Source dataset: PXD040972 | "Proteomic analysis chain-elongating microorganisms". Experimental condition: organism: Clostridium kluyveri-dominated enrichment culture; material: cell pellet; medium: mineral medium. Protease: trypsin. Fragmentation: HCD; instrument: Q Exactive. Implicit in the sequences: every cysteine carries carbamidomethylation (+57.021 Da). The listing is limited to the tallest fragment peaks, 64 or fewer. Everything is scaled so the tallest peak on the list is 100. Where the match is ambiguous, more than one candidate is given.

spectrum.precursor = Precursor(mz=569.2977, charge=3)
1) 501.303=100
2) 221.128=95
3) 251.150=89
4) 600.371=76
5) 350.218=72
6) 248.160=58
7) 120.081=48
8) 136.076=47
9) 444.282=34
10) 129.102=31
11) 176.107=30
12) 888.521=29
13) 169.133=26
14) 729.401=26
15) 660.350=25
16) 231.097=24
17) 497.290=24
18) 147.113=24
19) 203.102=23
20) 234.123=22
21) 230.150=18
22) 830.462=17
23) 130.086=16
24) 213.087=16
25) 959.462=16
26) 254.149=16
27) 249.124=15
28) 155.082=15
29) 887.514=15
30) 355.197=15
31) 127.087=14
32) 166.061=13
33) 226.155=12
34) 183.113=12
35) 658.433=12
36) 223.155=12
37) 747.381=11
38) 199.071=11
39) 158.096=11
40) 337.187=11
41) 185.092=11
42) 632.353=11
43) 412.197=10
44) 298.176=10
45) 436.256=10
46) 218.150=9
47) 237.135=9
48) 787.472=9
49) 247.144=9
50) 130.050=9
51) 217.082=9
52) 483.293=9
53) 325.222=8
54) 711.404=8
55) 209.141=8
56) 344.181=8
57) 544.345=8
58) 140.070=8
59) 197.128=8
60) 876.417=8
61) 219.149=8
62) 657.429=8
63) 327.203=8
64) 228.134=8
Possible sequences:
1. LHVFYSETEVGPVTK (confidence 0.99)
Modified residues: none
Calculated mass: 1704.8723 Da
Error: -0.6 ppm
Explained intensity: 70%
Measured neutral mass: 1704.871 Da
Order taken from the database: L1-H2, T8-E9, P12-V13
Ion assignments: imm(F) (120.081); int. GP-CO (127.087); y(1)-H2O (129.102); y(1)-NH3 (130.086); imm(Y) (136.076); y(1) (147.113); int. GP (155.082); int. PV-CO (169.133); int. PV (197.128); int. SE-H2O (199.071); int. ET-CO (203.102); int. HV-CO (209.141); int. ET-H2O (213.087); int. SE (217.082); int. VF-CO (219.149); a(2) (223.155); y(2)-H2O (230.150); int. ET (231.097); int. HV (237.135); int. VF (247.144); y(2) (248.160); b(2) (251.150); int. VGP (254.149); int. PVT (298.176); b(3) (350.218); int. GPVT (355.197); y(4) (444.282); y(5)-H2O (483.293); b(4) (497.290); y(5) (501.303); y(6) (600.371); a(5) (632.353); b(5) (660.350); y(7)-H2O (711.404); b(6) (747.381); y(8) (830.462); b(7) (876.417); b(8)-H2O (959.462)